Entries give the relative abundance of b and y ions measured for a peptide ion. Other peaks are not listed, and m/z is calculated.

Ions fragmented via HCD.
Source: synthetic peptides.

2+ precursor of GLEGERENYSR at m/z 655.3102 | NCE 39
(171.113, 77) [b2]
(175.119, 100) [y1]
(262.151, 24) [y2]
(300.155, 7) [b3]
(357.177, 4) [b4]
(412.704, 37) [y6²⁺]
(425.214, 20) [y3]
(477.225, 3) [y7²⁺]
(486.219, 1) [b5]
(505.736, 83) [y8²⁺]
(539.257, 45) [y4]
(570.257, 10) [y9²⁺]
(626.799, 5) [y10²⁺]
(642.321, 15) [b6]
(668.300, 46) [y5]
(771.363, 10) [b7]
(885.406, 37) [b8]
(1048.469, 10) [b9]
(1135.501, 12) [b10]

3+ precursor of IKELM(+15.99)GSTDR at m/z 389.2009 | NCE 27
(175.119, 19) [y1]
(196.100, 1) [y3²⁺]
(239.616, 2) [y4²⁺]
(242.186, 4) [b2]
(242.660, 1) [b4²⁺]
(268.127, 2) [y5²⁺]
(290.146, 7) [y2]
(316.178, 2) [b5²⁺]
(341.645, 4) [y6²⁺]
(344.689, 1) [b6²⁺]
(371.229, 8) [b3]
(388.205, 1) [b7²⁺]
(391.194, 30) [y3]
(398.187, 2) [y7²⁺]
(478.226, 15) [y4]
(484.313, 5) [b4]
(526.756, 100) [y9²⁺]
(535.247, 76) [y5]
(631.348, 1) [b5]
(682.282, 5) [y6]
(688.370, 1) [b6]
(795.367, 6) [y7]
(924.409, 4) [y8]

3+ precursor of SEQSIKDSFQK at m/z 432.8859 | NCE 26
(147.113, 19) [y1]
(217.082, 42) [b2]
(275.171, 4) [y2]
(345.140, 4) [b3]
(376.701, 15) [y6²⁺]
(422.240, 4) [y3]
(476.759, 41) [y8²⁺]
(509.272, 14) [y4]
(540.788, 100) [y9²⁺]
(605.309, 37) [y10²⁺]
(624.299, 20) [y5]
(752.394, 12) [y6]
(865.478, 3) [y7]
(952.510, 4) [y8]